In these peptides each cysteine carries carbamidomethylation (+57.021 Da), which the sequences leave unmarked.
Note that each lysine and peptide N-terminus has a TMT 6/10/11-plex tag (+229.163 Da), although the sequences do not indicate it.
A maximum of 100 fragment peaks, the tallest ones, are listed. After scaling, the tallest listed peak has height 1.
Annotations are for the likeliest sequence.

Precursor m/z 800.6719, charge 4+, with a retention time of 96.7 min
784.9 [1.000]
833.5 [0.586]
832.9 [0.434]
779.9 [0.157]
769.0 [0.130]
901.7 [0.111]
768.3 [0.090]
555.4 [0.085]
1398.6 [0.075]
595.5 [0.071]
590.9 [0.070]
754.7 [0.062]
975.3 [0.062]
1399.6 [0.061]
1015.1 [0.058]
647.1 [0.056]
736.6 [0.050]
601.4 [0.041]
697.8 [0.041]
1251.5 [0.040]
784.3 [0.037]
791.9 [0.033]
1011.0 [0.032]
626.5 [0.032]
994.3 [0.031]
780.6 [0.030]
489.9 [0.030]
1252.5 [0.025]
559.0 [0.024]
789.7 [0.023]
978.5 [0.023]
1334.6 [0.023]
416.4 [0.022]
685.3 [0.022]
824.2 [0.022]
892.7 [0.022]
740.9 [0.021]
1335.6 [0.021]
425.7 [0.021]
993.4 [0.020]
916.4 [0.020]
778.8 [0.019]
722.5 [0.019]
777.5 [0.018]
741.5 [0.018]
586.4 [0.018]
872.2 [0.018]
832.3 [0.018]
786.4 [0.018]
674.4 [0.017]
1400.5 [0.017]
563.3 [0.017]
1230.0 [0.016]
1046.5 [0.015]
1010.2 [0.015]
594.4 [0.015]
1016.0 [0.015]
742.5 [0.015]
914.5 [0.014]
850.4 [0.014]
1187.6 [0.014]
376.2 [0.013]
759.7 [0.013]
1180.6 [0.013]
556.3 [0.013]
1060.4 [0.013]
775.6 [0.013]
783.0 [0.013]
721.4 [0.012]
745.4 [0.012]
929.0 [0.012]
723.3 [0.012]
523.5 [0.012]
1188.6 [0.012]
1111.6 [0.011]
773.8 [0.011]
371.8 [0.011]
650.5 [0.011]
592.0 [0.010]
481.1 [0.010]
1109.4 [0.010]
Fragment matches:
y9++	647.1
y12++ +SST	784.9
y13++ +P	832.9
y14++ +H	901.7
y15++ +F	975.3
b2+ +SV	416.4
b7+	978.5
b8++ +M	555.4
b10+ +AA	1251.5
b11+ +F	1398.6
b12++ +H	768.3
b10+ isotope	1252.5
b11+ isotope	1399.6
Candidate: SVM(+15.99)TGEQMAAFHPSSTPNPLERPIK (prob. 99%)
Modified residues: oxidation on M3 | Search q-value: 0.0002 | Source protein: Rho GTPase-activating protein 25 (ARHGAP25, P42331) | Residues: 25-49 | Residues the ladder does not order: S1-V2, M3-Q7, S14-T16, P17-K25

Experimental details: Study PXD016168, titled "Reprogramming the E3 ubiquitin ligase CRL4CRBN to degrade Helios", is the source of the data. Taxon: Homo sapiens. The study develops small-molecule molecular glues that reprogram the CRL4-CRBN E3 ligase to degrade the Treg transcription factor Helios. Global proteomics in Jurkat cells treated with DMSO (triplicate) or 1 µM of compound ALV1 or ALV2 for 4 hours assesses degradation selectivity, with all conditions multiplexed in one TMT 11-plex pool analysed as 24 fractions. Recorded for this sample: run type: fraction series; strain: Jurkat; material: cells; health: T-cell acute lymphoblastic leukemia cell line; time: 4 hours; tmt channels: vehicle (DMSO) x3, ALV1 1 µM, ALV2 1 µM; fraction: 4. Protease: trypsin. Acquisition details: instrument Orbitrap Fusion Lumos, fragmentation CID. Fragment m/z values are accurate only to about 0.5.